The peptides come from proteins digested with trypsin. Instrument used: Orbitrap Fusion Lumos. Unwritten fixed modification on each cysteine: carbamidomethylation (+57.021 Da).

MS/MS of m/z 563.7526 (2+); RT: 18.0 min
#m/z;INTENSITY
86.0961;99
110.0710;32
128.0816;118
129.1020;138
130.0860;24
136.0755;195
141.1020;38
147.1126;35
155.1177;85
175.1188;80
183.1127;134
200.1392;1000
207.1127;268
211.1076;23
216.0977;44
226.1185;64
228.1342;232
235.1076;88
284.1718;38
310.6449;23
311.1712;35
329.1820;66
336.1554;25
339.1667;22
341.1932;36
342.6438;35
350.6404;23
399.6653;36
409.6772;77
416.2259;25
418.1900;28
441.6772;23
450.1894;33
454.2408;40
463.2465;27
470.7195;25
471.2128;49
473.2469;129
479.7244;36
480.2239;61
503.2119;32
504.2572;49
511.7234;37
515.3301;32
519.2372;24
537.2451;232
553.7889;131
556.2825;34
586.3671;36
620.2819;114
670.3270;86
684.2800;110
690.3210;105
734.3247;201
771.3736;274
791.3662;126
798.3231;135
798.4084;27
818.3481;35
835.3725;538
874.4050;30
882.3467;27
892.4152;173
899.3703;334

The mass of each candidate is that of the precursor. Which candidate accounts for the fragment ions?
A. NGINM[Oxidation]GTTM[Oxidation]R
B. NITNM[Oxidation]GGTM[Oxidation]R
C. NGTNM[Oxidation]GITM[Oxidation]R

NITNM[Oxidation]GGTM[Oxidation]R, labeled B. How many b and y ions match? 1 for A, 11 for B and 1 for C.

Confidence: almost certain, 99%
Ion assignments: 200.14 a2; 835.37 y8-CH4SO; 899.37 y8; 228.13 b2; 537.25 y5; 734.32 y7-CH4SO; 798.32 y7; 473.25 y5-CH4SO; 620.28 y6-CH4SO; 684.28 y6; 86.10 L/I immonium; 175.12 y1; 329.18 b3; 480.22 y4; 216.10 internal-GGT; 399.67 y7++; 342.64 y6++; 311.17 b3-H2O; 450.19 y8++; 418.19 y8-CH4SO++; 882.35 y8-NH3; 416.23 y4-CH4SO; 519.24 y5-H2O; 211.11 b2-NH3; 441.68 y8-NH3++; 310.64 y6-CH4SO++